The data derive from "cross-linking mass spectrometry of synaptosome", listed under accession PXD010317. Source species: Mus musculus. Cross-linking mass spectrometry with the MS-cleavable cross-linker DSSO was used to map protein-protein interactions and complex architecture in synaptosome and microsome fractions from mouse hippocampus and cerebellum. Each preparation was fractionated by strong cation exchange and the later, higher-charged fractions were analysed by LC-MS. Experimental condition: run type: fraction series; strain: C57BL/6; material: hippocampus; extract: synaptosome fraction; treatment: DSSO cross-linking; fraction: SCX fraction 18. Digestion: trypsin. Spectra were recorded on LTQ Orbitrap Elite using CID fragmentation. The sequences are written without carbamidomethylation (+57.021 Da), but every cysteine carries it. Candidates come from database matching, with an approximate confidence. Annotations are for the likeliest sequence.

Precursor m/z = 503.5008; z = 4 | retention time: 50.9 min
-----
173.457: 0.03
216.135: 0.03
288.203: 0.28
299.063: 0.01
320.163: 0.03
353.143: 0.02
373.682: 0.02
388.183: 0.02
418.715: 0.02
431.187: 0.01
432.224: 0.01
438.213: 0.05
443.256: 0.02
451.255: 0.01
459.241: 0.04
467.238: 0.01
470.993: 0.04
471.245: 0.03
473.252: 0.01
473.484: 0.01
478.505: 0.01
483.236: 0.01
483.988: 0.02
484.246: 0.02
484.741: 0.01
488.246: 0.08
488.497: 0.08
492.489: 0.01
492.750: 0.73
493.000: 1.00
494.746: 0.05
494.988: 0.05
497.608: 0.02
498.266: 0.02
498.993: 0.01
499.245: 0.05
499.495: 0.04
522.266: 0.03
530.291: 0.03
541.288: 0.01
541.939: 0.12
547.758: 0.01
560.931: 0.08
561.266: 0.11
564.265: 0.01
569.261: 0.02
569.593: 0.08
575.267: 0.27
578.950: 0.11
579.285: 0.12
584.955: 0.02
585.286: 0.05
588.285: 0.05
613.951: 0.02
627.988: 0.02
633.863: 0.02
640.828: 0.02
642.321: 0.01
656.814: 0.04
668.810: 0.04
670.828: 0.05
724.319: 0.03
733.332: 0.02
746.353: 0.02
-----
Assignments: 288.203 [y2] | 459.241 [y7++] | 588.285 [y9++] | 656.814 [y10++] | 438.213 [y10+++] | 541.939 [y13+++] | 584.955 [y14+++] | 470.993 [y15++++] | 388.183 [b3] | 418.715 [b7++] | 483.236 [b8++] | 547.758 [b9++] | 575.267 [b14+++] | 579.285 [y9-H2O++] | 569.261 [b5-NH3] | 498.993 [precursor-H2O++++] | 499.245 [precursor-NH3++++] | 471.245 [y15++++ 13C] | 499.495 [precursor-NH3++++ 13C]
Possible identities: {"(carb)-SKEPTIHEEERTQDLR": "25%"}
Neutral mass: 2009.974 Da